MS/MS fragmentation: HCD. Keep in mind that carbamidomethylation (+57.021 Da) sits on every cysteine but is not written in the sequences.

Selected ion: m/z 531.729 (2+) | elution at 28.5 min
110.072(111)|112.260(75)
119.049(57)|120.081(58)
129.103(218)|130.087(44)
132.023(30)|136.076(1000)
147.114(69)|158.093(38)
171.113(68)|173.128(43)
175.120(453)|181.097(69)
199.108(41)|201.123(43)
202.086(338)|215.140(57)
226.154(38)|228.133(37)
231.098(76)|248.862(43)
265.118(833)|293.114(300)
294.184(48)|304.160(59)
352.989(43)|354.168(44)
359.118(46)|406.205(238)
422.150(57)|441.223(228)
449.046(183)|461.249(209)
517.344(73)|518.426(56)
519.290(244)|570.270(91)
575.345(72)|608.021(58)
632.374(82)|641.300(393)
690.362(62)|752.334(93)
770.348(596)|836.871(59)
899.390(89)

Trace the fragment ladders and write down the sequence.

At charge 2+, a precursor m/z of 531.729 gives a neutral mass of 1061.443 Da.

y series, read from the C-terminus, starting from water plus a proton (19.018):
y1 175.120: +156.102 = R
y2 304.160: +129.040 = E
y3 441.223: +137.063 = H
y4 570.270: +129.047 = E
y5 641.300: +71.030 = A
y6 770.348: +129.048 = E
y7 899.390: +129.042 = E
From: last y ion; to: whole peptide (MH+); difference: 163.06 = Y

b ions in order from the N-terminus, measured from a proton (1.007):
b2 293.114: +292.107 = possibly E + Y (order not shown)
b3 422.150: +129.036 = E

The peptide in the match is YEEAEHER, at 1061.441 Da by calculation.

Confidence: 99%
Matched peaks:
110.072  Imm-H
136.076  Imm-Y
158.093  y1-NH3
175.120  y1
265.118  a2
293.114  b2
304.160  y2
422.150  b3
441.223  y3
570.270  y4
641.300  y5
752.334  y6-H2O
770.348  y6
899.390  y7